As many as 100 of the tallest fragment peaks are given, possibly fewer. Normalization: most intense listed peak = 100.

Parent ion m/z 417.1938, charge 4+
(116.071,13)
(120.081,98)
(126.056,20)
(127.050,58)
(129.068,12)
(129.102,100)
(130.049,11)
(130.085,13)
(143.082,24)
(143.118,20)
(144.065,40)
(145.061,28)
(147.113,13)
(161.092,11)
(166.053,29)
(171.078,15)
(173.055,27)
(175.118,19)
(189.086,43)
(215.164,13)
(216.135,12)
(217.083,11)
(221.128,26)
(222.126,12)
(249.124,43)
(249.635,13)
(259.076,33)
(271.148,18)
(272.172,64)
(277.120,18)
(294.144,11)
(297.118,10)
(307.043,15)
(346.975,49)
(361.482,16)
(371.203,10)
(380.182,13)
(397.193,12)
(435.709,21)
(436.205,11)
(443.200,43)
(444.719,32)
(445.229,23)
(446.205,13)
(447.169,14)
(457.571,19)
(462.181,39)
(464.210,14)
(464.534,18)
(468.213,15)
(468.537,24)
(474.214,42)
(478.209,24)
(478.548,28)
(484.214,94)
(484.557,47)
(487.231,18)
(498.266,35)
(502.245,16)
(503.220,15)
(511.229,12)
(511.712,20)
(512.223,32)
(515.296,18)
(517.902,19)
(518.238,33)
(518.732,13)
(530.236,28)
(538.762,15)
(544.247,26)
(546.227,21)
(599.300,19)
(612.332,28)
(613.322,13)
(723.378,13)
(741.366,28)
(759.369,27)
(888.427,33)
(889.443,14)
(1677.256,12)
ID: NRGDSTFESKSYKM(ox)
Reliability: confident, 99%
Modified residues: oxidation on M14 | Elemental formula: C69H108N20O26S | Calculated mass: 1664.7464 Da | Mass error: -0.2 ppm | Bonds covered: 10 of 13 | Taxon: Homo sapiens | Precursor neutral mass: 1664.746 Da
Ions assigned:
* 120.08 = Imm-F
* 166.05 = y1
* 271.15 = b2
* 277.12 = y2-NH3
* 294.14 = y2
* 380.18 = y6(2+)
* 435.71 = y7-H2O(2+)
* 436.21 = y7-NH3(2+)
* 443.20 = b4
* 444.72 = y7(2+)
* 512.22 = b5-H2O
* 517.90 = y13(3+)
* 518.24 = y8(2+)
* 530.24 = b5
* 544.25 = y4
* 741.37 = y6-H2O
* 759.37 = y6
* 888.43 = y7

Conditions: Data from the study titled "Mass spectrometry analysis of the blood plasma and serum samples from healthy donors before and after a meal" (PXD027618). The sample was taken from Homo sapiens. Healthy donors gave serum before a meal and 3, 5, 7 and 9 h after a meal to follow how microbiota-derived (non-human) peptides in the bloodstream change over time after food intake. Serum peptidomes were searched against a combined human and human-microbiota protein database. Sample details: material: blood serum; clinical group: healthy; extract: endogenous peptides (below 10 kDa ultrafiltrate, C18 desalted). Proteolytic digestion was not part of the sample preparation. MS instrument: Q Exactive HF.